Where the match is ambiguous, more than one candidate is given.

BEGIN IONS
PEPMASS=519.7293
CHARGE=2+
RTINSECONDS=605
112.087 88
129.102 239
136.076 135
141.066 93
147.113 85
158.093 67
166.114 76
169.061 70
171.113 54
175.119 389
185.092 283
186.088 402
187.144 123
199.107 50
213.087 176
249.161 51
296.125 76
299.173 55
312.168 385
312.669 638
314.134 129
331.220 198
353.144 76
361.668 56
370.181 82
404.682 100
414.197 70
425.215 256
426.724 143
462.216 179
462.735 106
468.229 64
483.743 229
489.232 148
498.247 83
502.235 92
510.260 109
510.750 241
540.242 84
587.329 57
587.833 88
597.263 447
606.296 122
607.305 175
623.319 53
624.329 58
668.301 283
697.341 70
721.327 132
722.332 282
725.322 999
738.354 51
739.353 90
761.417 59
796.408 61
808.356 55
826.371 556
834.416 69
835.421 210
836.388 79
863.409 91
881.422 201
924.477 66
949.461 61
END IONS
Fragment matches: 725.322 is y7+, 826.371 is y8+, 597.263 is y5+, 186.088 is GAG internal, 175.119 is y1+, 185.092 is a2+, 668.301 is y6+, 425.215 is y3+, 462.216 is y9++, 213.087 is b2+, 136.076 is immonium Y, 314.134 is b3+, 404.682 is y8-H2O++, 112.087 is immonium R-NH3, 540.242 is y4+, 353.144 is b4-H2O+, 296.125 is b3-H2O+, 158.093 is y1-NH3+, 808.356 is y8-H2O+, 171.113 is PT-CO internal, 199.107 is PT internal
Sequence: DPTGAGDSYR (very high)
Modified residues: none; Precursor mass error: +2.5 ppm; Intensity explained: 47%; Protein: Carbohydrate kinase, PfkB (MMP0418, Q6M053); Residues: 240-249; Protein's organism: Methanococcus maripaludis; Neutral mass: 1037.444 Da; Residues the ladder does not order: S8-Y9

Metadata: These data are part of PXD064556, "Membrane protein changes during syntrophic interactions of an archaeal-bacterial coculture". Organisms in this study: Nitratidesulfovibrio vulgaris str. Hildenborough and Methanococcus maripaludis S2. Sample details: treatment: monoculture; material: whole cells; medium: CCMA medium, anaerobic, 37 °C; time: stationary phase. Digestion enzyme: trypsin. Which instrument and fragmentation? Orbitrap Exploris 480 and HCD.